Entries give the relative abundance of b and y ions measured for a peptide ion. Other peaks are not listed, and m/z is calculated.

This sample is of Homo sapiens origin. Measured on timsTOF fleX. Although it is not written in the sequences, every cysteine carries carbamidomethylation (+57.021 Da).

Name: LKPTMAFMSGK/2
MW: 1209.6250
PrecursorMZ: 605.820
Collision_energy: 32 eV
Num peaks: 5
771.353 38 y7
872.400 7 y8
969.453 100 y9
1007.505 5 b9
1097.548 9 y10

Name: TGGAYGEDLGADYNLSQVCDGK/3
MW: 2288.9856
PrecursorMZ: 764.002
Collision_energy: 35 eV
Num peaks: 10
793.351 35 y7
864.373 19 b9
906.435 37 y8
921.395 19 b10
992.432 75 b11
1002.436 89 y18^2
1020.478 100 y9
1066.465 67 y20^2
1107.459 71 b12
1183.541 17 y10

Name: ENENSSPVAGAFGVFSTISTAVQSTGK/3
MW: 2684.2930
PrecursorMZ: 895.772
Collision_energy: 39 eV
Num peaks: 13
487.178 83 b4
713.383 25 y14^2
878.458 37 y9
879.457 49 y18^2
914.976 12 y19^2
928.401 10 b9
985.422 41 b10
991.542 45 y10
1013.036 52 y21^2
1056.459 65 b11
1092.589 24 y11
1179.622 58 y12
1260.549 100 b13

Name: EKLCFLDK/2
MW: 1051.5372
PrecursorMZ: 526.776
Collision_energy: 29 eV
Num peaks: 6
522.292 29 y4
531.260 74 b4
682.323 58 y5
795.407 17 y6
906.439 13 b7
923.502 100 y7

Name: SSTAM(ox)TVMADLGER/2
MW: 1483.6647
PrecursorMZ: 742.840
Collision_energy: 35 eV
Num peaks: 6
595.239 23 b6
890.440 65 y8
896.385 20 b9
991.488 73 y9
1138.523 100 y10
1209.560 57 y11

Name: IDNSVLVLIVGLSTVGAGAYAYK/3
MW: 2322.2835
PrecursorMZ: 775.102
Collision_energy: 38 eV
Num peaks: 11
743.372 54 y7
800.394 37 y8
854.498 39 b8
899.462 56 y9
967.582 22 b9
1000.510 100 y10
1066.651 56 b10
1087.542 89 y11
1123.672 43 b11
1200.626 22 y12
1257.647 13 y13

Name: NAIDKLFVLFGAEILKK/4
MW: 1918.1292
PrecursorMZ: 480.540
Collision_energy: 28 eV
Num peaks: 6
766.430 72 b14^2
901.514 76 b8
905.545 83 y8
1014.598 49 b9
1018.630 100 y9
1117.698 58 y10

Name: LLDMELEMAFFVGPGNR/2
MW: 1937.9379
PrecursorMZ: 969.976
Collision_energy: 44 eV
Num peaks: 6
844.412 52 b7
893.463 10 y8
964.500 100 y9
975.453 46 b8
1046.490 44 b9
1095.540 18 y10